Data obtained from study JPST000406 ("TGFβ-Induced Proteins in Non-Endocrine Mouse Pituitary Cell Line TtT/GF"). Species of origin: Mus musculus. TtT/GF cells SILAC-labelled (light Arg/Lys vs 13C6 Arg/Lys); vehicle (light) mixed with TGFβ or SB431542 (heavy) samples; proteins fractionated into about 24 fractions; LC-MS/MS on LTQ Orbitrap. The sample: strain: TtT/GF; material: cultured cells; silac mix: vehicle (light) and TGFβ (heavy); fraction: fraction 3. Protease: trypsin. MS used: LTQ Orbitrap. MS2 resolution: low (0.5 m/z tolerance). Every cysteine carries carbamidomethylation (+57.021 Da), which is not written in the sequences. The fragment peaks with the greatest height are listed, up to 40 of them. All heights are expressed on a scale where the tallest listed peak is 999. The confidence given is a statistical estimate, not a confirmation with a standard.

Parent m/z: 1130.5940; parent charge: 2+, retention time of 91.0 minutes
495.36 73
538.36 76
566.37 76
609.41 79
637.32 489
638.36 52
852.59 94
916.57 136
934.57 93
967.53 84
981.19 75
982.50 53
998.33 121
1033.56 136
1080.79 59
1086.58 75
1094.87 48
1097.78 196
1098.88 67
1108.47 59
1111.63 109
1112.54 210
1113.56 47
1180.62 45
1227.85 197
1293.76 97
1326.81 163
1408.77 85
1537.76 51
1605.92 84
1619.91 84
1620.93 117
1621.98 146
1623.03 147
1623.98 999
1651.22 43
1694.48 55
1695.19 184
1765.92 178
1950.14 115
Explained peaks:
- y5, 495.36
- y8 +EID, 852.59
- y9 +D, 967.53
- y10 +I, 1080.79
- y11 +F, 1227.85
- y12 +V, 1326.81
- y15 +PSI, 1623.98
- y16 +A, 1695.19
- y18^2 +EH, 981.19
- b5, 566.37
- b6 +A, 637.32
- b9 +PSI, 934.57
- b10 +V, 1033.56
- b11 +F, 1180.62
- b12 +I, 1293.76
- b13 +D, 1408.77
- b14 +E, 1537.76
- b16 +ID, 1765.92
- b18 +AI, 1950.14
- y15-H2O, 1605.92
- b9-H2O, 916.57
- a5, 538.36
- a6, 609.41
- b6 13C, 638.36
Best match: VAEEHAPSIVFIDEIDAIGTK[Label:13C(6)] (prob. 99%)
Chemical formula: C95[13C]6H160N24O34
Mass error: +0.2 ppm
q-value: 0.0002
Source protein: 26S proteasome regulatory subunit 4 (Psmc1, P62192)
Position in protein: 273-293
Precursor neutral mass: 2259.173 Da
Order taken from the database: V1-E3, E4-H5, P7-I9, I15-D16, A17-I18, G19-K21